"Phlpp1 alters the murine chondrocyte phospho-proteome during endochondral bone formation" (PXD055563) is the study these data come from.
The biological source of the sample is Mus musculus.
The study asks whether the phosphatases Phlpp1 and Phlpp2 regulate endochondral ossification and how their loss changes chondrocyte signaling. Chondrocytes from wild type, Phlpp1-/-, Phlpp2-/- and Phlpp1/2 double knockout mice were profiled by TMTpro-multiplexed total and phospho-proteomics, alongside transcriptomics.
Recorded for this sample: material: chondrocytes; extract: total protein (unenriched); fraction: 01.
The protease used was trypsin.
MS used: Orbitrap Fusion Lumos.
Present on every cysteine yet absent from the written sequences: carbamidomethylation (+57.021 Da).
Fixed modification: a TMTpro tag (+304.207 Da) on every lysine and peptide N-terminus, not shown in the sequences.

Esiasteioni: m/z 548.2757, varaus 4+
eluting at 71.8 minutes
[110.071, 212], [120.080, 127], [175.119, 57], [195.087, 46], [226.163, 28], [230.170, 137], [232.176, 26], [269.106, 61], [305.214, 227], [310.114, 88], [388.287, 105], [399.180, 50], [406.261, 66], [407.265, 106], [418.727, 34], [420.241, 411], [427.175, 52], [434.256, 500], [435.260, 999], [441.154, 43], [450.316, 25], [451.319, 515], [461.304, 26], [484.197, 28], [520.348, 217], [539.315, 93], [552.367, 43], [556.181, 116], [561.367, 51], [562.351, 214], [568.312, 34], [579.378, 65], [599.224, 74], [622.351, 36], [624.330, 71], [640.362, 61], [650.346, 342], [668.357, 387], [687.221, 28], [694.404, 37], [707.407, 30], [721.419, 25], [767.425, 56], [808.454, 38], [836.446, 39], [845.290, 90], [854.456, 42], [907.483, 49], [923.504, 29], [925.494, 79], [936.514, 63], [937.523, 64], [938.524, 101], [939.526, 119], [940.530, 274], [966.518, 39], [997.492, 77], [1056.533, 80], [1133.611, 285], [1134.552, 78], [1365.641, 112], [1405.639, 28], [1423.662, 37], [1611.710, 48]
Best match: DFTVSAMHGDMDQK, probability 99%
Calculated mass: 2189.0742 Da
Error: -0.2 ppm
Explained intensity: 49%
Protein match: Eukaryotic initiation factor 4A-I (Eif4a1, P60843)
Location: 296-309
Organism: Mus musculus
Ions assigned: 110.071 = H immonium; 120.080 = F immonium; 195.087 = int. HG; 226.163 = y1++; 269.106 = int. MH; 305.214 = cleaved tag; 310.114 = int. HGD; 420.241 = b1; 427.175 = int. SAMH; 441.154 = int. MHGD; 451.319 = y1; 539.315 = a2; 561.367 = y2-H2O; 562.351 = y2-NH3; 579.378 = y2; 640.362 = a3; 650.346 = b3-H2O; 668.357 = b3; 694.404 = y3; 767.425 = b4; 836.446 = b5-H2O; 854.456 = b5; 907.483 = b6-H2O; 925.494 = b6; 997.492 = y6; 1056.533 = b7; 1134.552 = y7; 1365.641 = b10; 1405.639 = y10-H2O; 1423.662 = y10; 1611.710 = b12